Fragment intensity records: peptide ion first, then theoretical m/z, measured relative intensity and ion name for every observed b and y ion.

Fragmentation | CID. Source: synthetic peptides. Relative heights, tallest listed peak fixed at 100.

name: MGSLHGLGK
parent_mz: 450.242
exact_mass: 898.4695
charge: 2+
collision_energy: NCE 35
mz_array: [768.4363, 384.7218, 356.2110, 374.2398, 511.2987, 711.4148, 526.2442, 696.3497, 753.3712, 624.3828, 276.1013, 204.1343, 377.1892, 189.0692, 389.1853, 583.2657, 147.1128, 317.2183, 256.1530, 187.6235, 312.6950, 348.6785]
intensity_array: [100, 77, 72, 61, 61, 43, 35, 31, 29, 26, 21, 16, 15, 10, 10, 10, 7, 7, 5, 4, 3, 2]
annotation: ["y(8)+", "y(8)++", "y(7)++", "y(4)+", "y(5)+", "y(7)+", "b(5)+", "b(7)+", "b(8)+", "y(6)+", "b(3)+", "y(2)+", "b(8)++", "b(2)+", "b(4)+", "b(6)+", "y(1)+", "y(3)+", "y(5)++", "y(4)++", "y(6)++", "b(7)++"]

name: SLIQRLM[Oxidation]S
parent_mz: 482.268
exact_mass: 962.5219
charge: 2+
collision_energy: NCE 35
mz_array: [429.7469, 382.2102, 650.3290, 763.4131, 201.1234, 711.4512, 522.2704, 314.2074, 598.3671, 253.0853, 366.1693, 438.7522, 442.2660, 325.6682, 356.2292]
intensity_array: [100, 95, 52, 38, 23, 23, 20, 18, 16, 12, 11, 11, 11, 4, 4]
annotation: ["b(7)++", "y(6)++", "y(5)+", "y(6)+", "b(2)+", "b(6)+", "y(4)+", "b(3)+", "b(5)+", "y(2)+", "y(3)+", "y(7)++", "b(4)+", "y(5)++", "b(6)++"]

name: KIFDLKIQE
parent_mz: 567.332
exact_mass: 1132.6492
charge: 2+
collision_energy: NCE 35
mz_array: [892.4775, 630.3821, 1005.5615, 504.2816, 745.4607, 503.2844, 617.3657, 858.5447, 517.2980, 242.1863, 389.2031, 493.8053, 259.1526, 276.1190, 429.7760, 986.6033, 373.2082]
intensity_array: [100, 53, 50, 44, 44, 28, 26, 22, 19, 16, 14, 14, 9, 8, 4, 3, 1]
annotation: ["y(7)+", "y(5)+", "y(8)+", "b(4)+", "b(6)+", "y(8)++", "b(5)+", "b(7)+", "y(4)+", "b(2)+", "y(3)+", "b(8)++", "y(4)++", "y(2)+", "b(7)++", "b(8)+", "y(6)++"]

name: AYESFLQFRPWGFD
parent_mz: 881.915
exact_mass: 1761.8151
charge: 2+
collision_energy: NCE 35
mz_array: [815.3961, 1142.5629, 621.2667, 777.3679, 924.4363, 1052.4949, 839.3934, 986.4618, 1165.5789, 711.3348, 764.8646, 741.8619, 1399.6793, 1425.6949, 598.2507, 1312.6473, 451.1823, 620.3115, 700.3433, 846.3963, 571.7851, 713.3511, 1239.6157, 1482.7164, 364.1503, 524.2140]
intensity_array: [100, 83, 72, 35, 28, 23, 17, 16, 16, 12, 7, 6, 6, 6, 4, 4, 3, 3, 3, 3, 2, 2, 2, 2, 1, 1]
annotation: ["b(13)++", "b(9)+", "y(5)+", "y(6)+", "y(7)+", "y(8)+", "b(7)+", "b(8)+", "y(9)+", "b(6)+", "y(12)++", "b(12)++", "y(11)+", "b(11)+", "b(5)+", "y(10)+", "b(4)+", "b(10)++", "y(11)++", "y(13)++", "b(9)++", "b(11)++", "b(10)+", "b(12)+", "b(3)+", "y(4)+"]

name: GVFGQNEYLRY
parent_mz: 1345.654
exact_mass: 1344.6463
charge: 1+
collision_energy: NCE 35
mz_array: [1164.5796, 614.3297, 1042.4952, 857.4152, 1008.4785, 1189.5636, 451.2664, 743.3723, 732.3311, 895.3945, 985.4738, 603.2885, 1288.6321, 489.2456]
intensity_array: [100, 56, 20, 12, 12, 12, 11, 11, 8, 8, 6, 3, 3, 1]
annotation: ["b(10)+", "y(4)+", "y(8)+", "y(6)+", "b(9)+", "y(9)+", "y(3)+", "y(5)+", "b(7)+", "b(8)+", "y(7)+", "b(6)+", "y(10)+", "b(5)+"]

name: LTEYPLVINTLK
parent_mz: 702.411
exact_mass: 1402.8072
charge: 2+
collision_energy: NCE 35
mz_array: [897.5768, 1060.6401, 507.2449, 588.3715, 687.4399, 1144.6249, 1189.6827, 816.4502, 1257.7089, 449.2920, 475.2875, 645.8688, 344.1816, 595.3450, 530.8237, 929.5342, 717.3818, 215.1390, 800.5240, 1043.5771, 260.1969, 604.2977, 1290.7303, 361.2445, 400.7657]
intensity_array: [100, 26, 22, 22, 22, 22, 18, 16, 16, 15, 15, 14, 12, 11, 7, 7, 5, 4, 4, 4, 3, 3, 3, 1, 1]
annotation: ["y(8)+", "y(9)+", "b(4)+", "y(5)+", "y(6)+", "b(10)+", "y(10)+", "b(7)+", "b(11)+", "y(8)++", "y(4)+", "y(11)++", "b(3)+", "y(10)++", "y(9)++", "b(8)+", "b(6)+", "b(2)+", "y(7)+", "b(9)+", "y(2)+", "b(5)+", "y(11)+", "y(3)+", "y(7)++"]

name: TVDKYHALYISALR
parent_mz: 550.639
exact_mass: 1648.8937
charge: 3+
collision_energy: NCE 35
mz_array: [725.3961, 722.4196, 446.2722, 559.3562, 464.7480, 408.2060, 835.5036, 602.8217, 201.1234, 744.3675, 359.2401, 603.8351, 372.6874, 667.8826, 815.4046, 906.5407, 522.3035, 646.3377, 928.4887, 774.9303, 288.2030, 316.1503, 1091.5520, 175.1190, 361.7134, 418.2554, 738.3983, 1043.5996]
intensity_array: [100, 52, 38, 34, 22, 17, 17, 15, 13, 7, 6, 6, 5, 5, 5, 5, 4, 4, 4, 3, 2, 2, 2, 1, 1, 1, 1, 1]
annotation: ["y(12)++", "y(6)+", "y(4)+", "y(5)+", "b(8)++", "b(7)++", "y(7)+", "b(10)++", "b(2)+", "b(6)+", "y(3)+", "y(10)++", "b(6)++", "y(11)++", "b(7)+", "y(8)+", "y(9)++", "b(11)++", "b(8)+", "y(13)++", "y(2)+", "b(3)+", "b(9)+", "y(1)+", "y(6)++", "y(7)++", "b(13)++", "y(9)+"]

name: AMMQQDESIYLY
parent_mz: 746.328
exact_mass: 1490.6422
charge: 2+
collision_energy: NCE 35
mz_array: [1034.4281, 1197.4915, 458.2286, 834.3121, 590.2425, 295.1652, 658.3447, 1310.5756, 902.4142, 921.3441, 571.3126, 705.2695, 462.1839, 1030.4728, 1158.5314, 787.3873]
intensity_array: [100, 65, 33, 21, 19, 18, 13, 13, 10, 10, 5, 5, 4, 4, 4, 3]
annotation: ["b(9)+", "b(10)+", "y(3)+", "b(7)+", "b(5)+", "y(2)+", "y(5)+", "b(11)+", "y(7)+", "b(8)+", "y(4)+", "b(6)+", "b(4)+", "y(8)+", "y(9)+", "y(6)+"]

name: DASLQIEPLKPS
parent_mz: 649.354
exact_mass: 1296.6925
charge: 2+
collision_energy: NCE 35
mz_array: [1095.6045, 541.3344, 757.3727, 203.1026, 967.5095, 628.3301, 670.3770, 596.8323, 783.4611, 331.1976, 911.5197, 515.2460, 591.8401, 548.3058, 556.3215, 387.1874, 456.2635]
intensity_array: [100, 28, 28, 25, 16, 13, 13, 10, 8, 7, 6, 4, 4, 3, 3, 2, 2]
annotation: ["b(10)+", "y(5)+", "b(7)+", "y(2)+", "b(9)+", "b(6)+", "y(6)+", "b(11)++", "y(7)+", "y(3)+", "y(8)+", "b(5)+", "y(11)++", "b(10)++", "y(10)++", "b(4)+", "y(8)++"]